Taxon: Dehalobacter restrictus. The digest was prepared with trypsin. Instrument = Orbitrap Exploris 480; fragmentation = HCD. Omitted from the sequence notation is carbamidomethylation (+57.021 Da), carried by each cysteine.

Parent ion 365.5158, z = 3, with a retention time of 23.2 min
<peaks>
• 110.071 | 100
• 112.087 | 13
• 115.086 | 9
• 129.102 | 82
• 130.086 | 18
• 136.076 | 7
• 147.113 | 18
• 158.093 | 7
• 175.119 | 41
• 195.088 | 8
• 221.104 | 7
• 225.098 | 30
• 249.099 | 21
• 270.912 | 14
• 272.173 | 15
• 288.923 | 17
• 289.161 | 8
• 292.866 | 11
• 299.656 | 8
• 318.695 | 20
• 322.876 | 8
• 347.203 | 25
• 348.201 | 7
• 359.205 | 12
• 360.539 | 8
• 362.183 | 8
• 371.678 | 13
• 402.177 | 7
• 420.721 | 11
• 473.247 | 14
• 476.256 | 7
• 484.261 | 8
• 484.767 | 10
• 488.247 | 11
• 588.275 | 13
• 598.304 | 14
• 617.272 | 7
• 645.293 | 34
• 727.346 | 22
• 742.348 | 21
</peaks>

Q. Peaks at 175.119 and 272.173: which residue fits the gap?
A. gap=97.054; residue=proline (P); residue mass=97.053

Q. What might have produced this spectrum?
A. KSHPGDNSPR (confidence 0.99)

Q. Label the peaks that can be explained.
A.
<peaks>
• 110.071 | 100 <imm(H)>
• 112.087 | 13 <imm(R-NH3)>
• 115.086 | 9 <unassigned>
• 129.102 | 82 <unassigned>
• 130.086 | 18 <unassigned>
• 136.076 | 7 <unassigned>
• 147.113 | 18 <unassigned>
• 158.093 | 7 <y1-NH3>
• 175.119 | 41 <y1>
• 195.088 | 8 <unassigned>
• 221.104 | 7 <unassigned>
• 225.098 | 30 <unassigned>
• 249.099 | 21 <unassigned>
• 270.912 | 14 <unassigned>
• 272.173 | 15 <y2>
• 288.923 | 17 <unassigned>
• 289.161 | 8 <unassigned>
• 292.866 | 11 <unassigned>
• 299.656 | 8 <unassigned>
• 318.695 | 20 <unassigned>
• 322.876 | 8 <unassigned>
• 347.203 | 25 <unassigned>
• 348.201 | 7 <unassigned>
• 359.205 | 12 <y3>
• 360.539 | 8 <unassigned>
• 362.183 | 8 <unassigned>
• 371.678 | 13 <y7^2+>
• 402.177 | 7 <unassigned>
• 420.721 | 11 <unassigned>
• 473.247 | 14 <y4>
• 476.256 | 7 <unassigned>
• 484.261 | 8 <unassigned>
• 484.767 | 10 <unassigned>
• 488.247 | 11 <unassigned>
• 588.275 | 13 <y5>
• 598.304 | 14 <unassigned>
• 617.272 | 7 <unassigned>
• 645.293 | 34 <y6>
• 727.346 | 22 <unassigned>
• 742.348 | 21 <y7>
</peaks>

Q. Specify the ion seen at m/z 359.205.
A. The ion y3 gives the peak at m/z 359.205; it corresponds to the last 3 residues (SPR), charge 1+.

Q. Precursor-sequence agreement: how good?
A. The error is -0.8 ppm, given a calculated m/z of 365.5161.

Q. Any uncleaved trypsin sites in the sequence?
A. After K1; 1 in total.